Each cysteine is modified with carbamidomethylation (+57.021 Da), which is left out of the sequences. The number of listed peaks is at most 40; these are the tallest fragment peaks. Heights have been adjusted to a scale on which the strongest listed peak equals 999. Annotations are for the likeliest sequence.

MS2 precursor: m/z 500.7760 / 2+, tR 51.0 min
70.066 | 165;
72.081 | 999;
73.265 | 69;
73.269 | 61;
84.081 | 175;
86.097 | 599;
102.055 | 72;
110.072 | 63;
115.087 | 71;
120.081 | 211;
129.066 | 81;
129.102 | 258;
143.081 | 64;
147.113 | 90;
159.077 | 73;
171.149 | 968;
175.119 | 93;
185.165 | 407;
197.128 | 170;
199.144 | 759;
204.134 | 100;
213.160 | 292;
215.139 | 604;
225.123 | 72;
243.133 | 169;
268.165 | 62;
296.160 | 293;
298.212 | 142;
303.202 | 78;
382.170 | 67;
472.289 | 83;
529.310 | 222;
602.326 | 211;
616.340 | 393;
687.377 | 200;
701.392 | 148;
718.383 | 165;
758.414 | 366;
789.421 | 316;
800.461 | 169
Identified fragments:
- 175.119: y1 +R
- 472.289: y4 +PIS
- 529.310: y5 +G
- 616.340: y6 +S
- 687.377: y7 +A
- 758.414: y8 +A
- 243.133: b2 +EI
- 225.123: b2-H2O
- 296.160: b3-H2O
- 102.055: a1
- 215.139: a2
- 268.165: int. GPI
- 70.066: immonium P
- 86.097: immonium L/I
Sequence: EIAASGPISR
How sure: high
Chemical formula: C42H73N13O15
Error: +2.5 ppm
Bond coverage: 6 of 9
Source protein: Eukaryotic translation initiation factor 4E nuclear import factor 1 (NEMVEDRAFT_v1g248360, A7T0K1)
Residues: 860-869
Observed mass: 999.537 Da

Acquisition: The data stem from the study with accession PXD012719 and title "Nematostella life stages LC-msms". Organism(s): Nematostella vectensis. The peptides come from proteins digested with trypsin. MS instrument: Q Exactive | fragmentation: HCD.